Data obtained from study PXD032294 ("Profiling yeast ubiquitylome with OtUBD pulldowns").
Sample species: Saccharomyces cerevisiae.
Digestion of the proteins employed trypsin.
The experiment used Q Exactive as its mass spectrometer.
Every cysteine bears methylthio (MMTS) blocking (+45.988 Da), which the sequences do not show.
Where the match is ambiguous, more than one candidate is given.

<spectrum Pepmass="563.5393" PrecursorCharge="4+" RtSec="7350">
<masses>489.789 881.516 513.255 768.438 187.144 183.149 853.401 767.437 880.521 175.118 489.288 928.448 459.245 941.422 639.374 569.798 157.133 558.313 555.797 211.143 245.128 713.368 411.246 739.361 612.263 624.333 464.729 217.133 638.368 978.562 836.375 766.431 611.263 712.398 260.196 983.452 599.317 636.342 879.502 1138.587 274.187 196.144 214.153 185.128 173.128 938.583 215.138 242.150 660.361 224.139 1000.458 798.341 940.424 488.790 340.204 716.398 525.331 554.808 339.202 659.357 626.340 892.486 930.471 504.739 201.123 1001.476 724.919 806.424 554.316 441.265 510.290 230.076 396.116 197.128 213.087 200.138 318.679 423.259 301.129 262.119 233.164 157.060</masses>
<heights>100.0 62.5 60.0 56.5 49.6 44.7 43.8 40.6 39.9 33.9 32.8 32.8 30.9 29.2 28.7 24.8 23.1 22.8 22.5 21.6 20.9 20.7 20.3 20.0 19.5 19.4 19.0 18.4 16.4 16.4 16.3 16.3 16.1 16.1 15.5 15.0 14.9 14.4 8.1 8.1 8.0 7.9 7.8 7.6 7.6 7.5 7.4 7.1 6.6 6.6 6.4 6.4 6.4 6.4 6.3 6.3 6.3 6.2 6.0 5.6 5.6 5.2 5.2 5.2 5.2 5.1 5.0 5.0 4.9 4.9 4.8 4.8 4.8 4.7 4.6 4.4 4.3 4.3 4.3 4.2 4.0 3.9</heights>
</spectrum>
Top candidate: KVDGVHYEPLLFNDNSYLK
Reliability: 0.99
Theoretical neutral mass: 2250.1321 Da; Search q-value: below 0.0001; Source protein: Nucleoporin NUP120 (NUP120, P35729); Protein's organism: Saccharomyces cerevisiae; Observed mass: 2250.128 Da; Residues the ladder does not order: K1-H6, Y7-E8, L18-K19
Marked peaks: {"513.255": "b9++", "853.401": "y7+", "928.448": "b8+", "569.798": "b10++", "211.143": "b2-NH3+", "739.361": "y6+", "624.333": "y5+", "464.729": "b8++", "836.375": "y7-NH3+", "260.196": "y2+", "983.452": "y8-NH3+", "636.342": "b6+", "1138.587": "b10+", "626.340": "b11++", "504.739": "b9-NH3++", "510.290": "y4+", "318.679": "b6++", "423.259": "y3+"}